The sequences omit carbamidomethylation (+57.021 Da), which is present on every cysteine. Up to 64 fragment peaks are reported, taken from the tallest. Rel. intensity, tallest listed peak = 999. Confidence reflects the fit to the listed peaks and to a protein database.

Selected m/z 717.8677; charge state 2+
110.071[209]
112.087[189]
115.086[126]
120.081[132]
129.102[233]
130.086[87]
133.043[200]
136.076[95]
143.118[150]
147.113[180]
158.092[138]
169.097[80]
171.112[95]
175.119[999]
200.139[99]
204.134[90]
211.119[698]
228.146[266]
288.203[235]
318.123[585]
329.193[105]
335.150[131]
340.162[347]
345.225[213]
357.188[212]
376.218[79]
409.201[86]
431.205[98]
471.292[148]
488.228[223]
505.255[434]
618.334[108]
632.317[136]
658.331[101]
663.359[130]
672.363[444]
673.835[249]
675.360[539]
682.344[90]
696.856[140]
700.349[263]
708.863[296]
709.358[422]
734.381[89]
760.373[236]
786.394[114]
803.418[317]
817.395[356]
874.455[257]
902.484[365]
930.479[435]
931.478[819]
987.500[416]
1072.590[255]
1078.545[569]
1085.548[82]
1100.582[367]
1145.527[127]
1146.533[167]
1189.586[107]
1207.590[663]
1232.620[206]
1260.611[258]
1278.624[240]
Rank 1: AREFGAQGIGLCR
Estimated probability: 99%
Could also be: none
Mass error: +0.8 ppm
Bond coverage: 12 of 12
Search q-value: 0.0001
From protein: Pyruvate, phosphate dikinase (GQ588_03370, A0A857DGC1)
Taxon: Dehalobacter restrictus
Stretches of unproven order: none
Marked peaks: 175.119 y1, 335.150 y2, 505.255 y4, 618.334 y5, 675.360 y6, 803.418 y7, 874.455 y8, 931.478 y9, 1078.545 y10, 1207.590 y11, 682.344 y12^2, 228.146 b2, 357.188 b3, 632.317 b6, 760.373 b7, 817.395 b8, 409.201 b8^2, 930.479 b9, 987.500 b10, 1100.582 b11, 1260.611 b12, 158.092 y1-NH3, 318.123 y2-NH3, 431.205 y3-NH3, 488.228 y4-NH3, 658.331 y6-NH3, 786.394 y7-NH3, 1189.586 y11-H2O, 673.835 y12-NH3^2, 211.119 b2-NH3, 340.162 b3-NH3, 329.193 a3, 902.484 a9, 1072.590 a11, 1232.620 a12, 708.863 parent-H2O^2, 709.358 parent-NH3^2, 143.118 int GI-CO, 171.112 int GI, 112.087 immonium R-NH3, 120.081 immonium F, 133.043 immonium C(cam)

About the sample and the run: Taxonomy: Dehalobacter restrictus. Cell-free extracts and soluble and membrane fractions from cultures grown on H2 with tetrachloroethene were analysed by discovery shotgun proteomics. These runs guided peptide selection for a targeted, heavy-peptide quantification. The proteins had been digested by trypsin. These are HCD spectra acquired on Orbitrap Exploris 480.